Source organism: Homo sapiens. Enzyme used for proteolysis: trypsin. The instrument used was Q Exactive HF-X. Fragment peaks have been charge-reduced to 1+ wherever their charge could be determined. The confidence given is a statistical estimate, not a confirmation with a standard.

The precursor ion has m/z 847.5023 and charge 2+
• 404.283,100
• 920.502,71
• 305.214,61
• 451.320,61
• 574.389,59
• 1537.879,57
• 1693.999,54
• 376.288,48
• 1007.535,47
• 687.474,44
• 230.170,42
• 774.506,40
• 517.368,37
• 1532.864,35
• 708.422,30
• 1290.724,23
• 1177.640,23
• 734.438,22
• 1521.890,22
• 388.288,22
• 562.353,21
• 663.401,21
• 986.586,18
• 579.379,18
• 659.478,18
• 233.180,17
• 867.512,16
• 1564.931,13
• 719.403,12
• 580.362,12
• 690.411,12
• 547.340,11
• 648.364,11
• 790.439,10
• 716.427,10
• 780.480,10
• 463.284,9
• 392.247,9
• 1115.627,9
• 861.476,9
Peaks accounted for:
451.32,y1
579.38,y2
708.42,y3
920.50,y5
1007.54,y6
1177.64,y8
1290.72,y9
404.28,b1
517.37,b2
574.39,b3
687.47,b4
774.51,b5
986.59,b7
1115.63,b8
562.35,y2-NH3
690.41,y3-H2O
376.29,a1
659.48,a4
1694.00,parent
305.21,whole tag
Candidates, best first:
1) (+304.21)-VLGISPDEQK(+304.21) (prob. 99%)
Modifications: a TMTpro tag on the N-terminus and a TMTpro tag on K10
Mass error: -0.4 ppm
Backbone bonds with an ion: 8 of 9
Protein match: Unconventional myosin-XVIIIa (MYO18A, Q92614)
Residues: 651-660
Taxon: Homo sapiens
Precursor neutral mass: 1692.990 Da
Residues whose order the peaks leave open: P6-D7